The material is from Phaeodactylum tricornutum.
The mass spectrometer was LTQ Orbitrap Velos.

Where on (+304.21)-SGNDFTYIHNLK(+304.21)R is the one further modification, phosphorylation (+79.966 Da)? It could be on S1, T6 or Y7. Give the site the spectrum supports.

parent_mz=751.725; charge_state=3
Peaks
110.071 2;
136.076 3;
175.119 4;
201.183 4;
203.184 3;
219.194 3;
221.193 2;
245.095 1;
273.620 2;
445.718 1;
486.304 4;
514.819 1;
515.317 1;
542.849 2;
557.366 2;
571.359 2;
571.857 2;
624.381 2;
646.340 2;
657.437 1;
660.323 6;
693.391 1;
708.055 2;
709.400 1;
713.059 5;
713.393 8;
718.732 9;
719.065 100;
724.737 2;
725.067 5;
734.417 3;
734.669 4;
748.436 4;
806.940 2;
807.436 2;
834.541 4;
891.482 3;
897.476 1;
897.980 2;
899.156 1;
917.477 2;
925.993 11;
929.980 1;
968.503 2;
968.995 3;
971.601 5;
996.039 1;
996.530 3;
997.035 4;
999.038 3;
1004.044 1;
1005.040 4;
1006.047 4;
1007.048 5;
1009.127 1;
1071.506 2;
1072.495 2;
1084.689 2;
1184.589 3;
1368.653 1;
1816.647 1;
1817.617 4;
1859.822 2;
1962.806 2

Localization to S1 is in line with y_9 2+ at 748.436 and y_12 2+ at 891.482; localization to T6 is not. With the modification on S1 there is a fit to y_7 2+ at 624.381, y_9 2+ at 748.436 and y_12 2+ at 891.482; with it on Y7 there is not. The site of modification is S1; the peptide is (+304.21)-S(+79.97)GNDFTYIHNLK(+304.21)R.

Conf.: almost certain
Annotation: 175.119 [y_1] | 834.541 [y_4] | 971.601 [y_5] | 486.304 [y_5 2+] | 1084.689 [y_6] | 542.849 [y_6 2+] | 624.381 [y_7 2+] | 748.436 [y_9 2+] | 891.482 [y_12 2+] | 660.323 [b_4-H3PO4] | 1071.506 [b_7-H3PO4] | 1184.589 [b_8-H3PO4] | 719.065 [precursor-H3PO4 3+] | 110.071 [Imm-H] | 136.076 [Imm-Y] | 1072.495 [b_7-H3PO4 isotope]